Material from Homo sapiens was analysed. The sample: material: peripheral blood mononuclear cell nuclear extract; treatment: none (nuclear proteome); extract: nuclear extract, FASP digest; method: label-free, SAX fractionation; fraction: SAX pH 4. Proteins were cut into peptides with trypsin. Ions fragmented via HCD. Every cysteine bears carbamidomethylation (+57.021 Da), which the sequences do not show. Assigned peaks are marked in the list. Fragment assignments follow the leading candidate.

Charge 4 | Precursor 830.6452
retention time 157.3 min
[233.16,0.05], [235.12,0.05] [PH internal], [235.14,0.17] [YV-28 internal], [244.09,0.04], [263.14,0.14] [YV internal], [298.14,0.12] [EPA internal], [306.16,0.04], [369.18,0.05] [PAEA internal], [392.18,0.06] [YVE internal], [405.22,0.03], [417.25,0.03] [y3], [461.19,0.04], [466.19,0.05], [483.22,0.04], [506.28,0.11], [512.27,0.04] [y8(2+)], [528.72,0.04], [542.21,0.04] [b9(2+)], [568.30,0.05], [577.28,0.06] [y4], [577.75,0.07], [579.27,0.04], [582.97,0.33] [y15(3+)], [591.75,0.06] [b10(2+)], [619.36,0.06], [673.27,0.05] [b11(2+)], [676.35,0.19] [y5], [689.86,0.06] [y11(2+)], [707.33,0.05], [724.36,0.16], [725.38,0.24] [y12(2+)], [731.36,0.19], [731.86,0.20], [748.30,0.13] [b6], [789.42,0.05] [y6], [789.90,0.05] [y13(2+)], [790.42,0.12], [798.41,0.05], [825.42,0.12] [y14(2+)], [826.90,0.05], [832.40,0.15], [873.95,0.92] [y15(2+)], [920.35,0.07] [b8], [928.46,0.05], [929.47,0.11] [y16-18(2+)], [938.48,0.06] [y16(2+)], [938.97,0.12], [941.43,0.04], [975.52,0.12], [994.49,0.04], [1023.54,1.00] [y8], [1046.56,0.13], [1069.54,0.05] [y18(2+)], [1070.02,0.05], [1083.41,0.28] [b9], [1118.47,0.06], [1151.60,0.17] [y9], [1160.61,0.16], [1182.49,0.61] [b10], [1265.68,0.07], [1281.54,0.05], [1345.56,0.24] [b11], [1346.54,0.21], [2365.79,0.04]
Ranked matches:
- NSM[+15.9949]YHVGDYVYVEPAEANLQPHIVCIER: very strong
Modifications: oxidation on M3
Elemental formula: C146H219N39O46S2
Matched intensity: 67%
Backbone bonds with an ion: 17 of 27
Protein: Protein polybromo-1 (PBRM1, Q86U86)
Position in protein: 955-982
Measured neutral mass: 3318.552 Da